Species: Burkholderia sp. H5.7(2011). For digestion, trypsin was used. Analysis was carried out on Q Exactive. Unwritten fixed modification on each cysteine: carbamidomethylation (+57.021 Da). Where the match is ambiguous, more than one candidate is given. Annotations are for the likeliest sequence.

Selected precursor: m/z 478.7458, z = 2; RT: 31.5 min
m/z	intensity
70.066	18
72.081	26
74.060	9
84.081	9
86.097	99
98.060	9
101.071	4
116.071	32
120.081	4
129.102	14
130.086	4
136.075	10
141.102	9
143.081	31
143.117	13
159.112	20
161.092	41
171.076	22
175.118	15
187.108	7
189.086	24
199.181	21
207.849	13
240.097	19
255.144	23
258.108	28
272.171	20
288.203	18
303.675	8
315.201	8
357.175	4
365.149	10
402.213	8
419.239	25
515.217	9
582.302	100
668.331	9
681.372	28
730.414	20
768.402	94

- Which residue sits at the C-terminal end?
  Residue: arginine (R).

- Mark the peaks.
  70.066	immonium P
72.081	immonium V
74.060	immonium T
120.081	immonium F
136.075	immonium Y
159.112	internal SV-CO
161.092	a2
171.076	b2-H2O
175.118	y1
187.108	internal SV
189.086	b2
255.144	y2-NH3
258.108	b3-H2O
272.171	y2
357.175	b4-H2O
402.213	y3-NH3
419.239	y3
582.302	y4
681.372	y5
768.402	y6

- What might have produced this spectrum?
  STSVYFPR 0.99

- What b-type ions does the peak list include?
  b2.

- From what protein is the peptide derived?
  Ribonuclease R (rnr, A0A0J5X971, Burkholderia cepacia), residues 311 to 318; it is shared, with other genes numbering 1.

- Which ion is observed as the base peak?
  Assignment for m/z 582.302: y4, i.e. the last 4 residues (YFPR), charge 1+.